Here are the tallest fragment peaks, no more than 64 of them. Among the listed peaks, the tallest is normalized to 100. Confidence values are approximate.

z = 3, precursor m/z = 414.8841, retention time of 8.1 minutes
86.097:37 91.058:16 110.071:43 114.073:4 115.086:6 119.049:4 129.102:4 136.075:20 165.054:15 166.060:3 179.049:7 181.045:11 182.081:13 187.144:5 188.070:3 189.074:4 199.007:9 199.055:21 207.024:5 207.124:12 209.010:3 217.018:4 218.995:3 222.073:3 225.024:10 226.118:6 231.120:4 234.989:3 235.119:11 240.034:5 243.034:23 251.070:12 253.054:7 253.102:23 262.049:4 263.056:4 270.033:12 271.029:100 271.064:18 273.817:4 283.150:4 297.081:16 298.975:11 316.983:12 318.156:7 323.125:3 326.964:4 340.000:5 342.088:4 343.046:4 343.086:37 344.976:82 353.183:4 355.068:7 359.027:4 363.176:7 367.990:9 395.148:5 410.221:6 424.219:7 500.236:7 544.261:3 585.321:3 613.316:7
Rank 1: PQHHLPHTIY - 0.99
Modified residues: none; Chemical formula: C58H83N17O14; Calculated mass: 1241.6305 Da; Error: -0.1 ppm; From protein: Fibronectin type III domain-containing protein 3B (FNDC3B, Q53EP0); Protein's organism: Homo sapiens; Precursor neutral mass: 1241.630 Da; Order not fixed by the main ion series: P1-Q2, P6-H7, T8-I9
Peaks accounted for: y1 (182.081); b2 (226.118); b3 (363.176); b4 (500.236); b5 (613.316); b7++ (424.219); a5 (585.321); Imm-L/I (86.097); Imm-H (110.071); Imm-Y (136.075)

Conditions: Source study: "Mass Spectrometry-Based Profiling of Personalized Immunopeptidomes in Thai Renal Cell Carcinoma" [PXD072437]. Organism(s): Homo sapiens. Experimental condition: material: kidney tumour tissue; clinical group: renal cell carcinoma; extract: HLA class I immunopeptides (W6/32 immunoprecipitation); fraction: 1. These are peptides measured without any protease digest. Recorded on Q Exactive HF.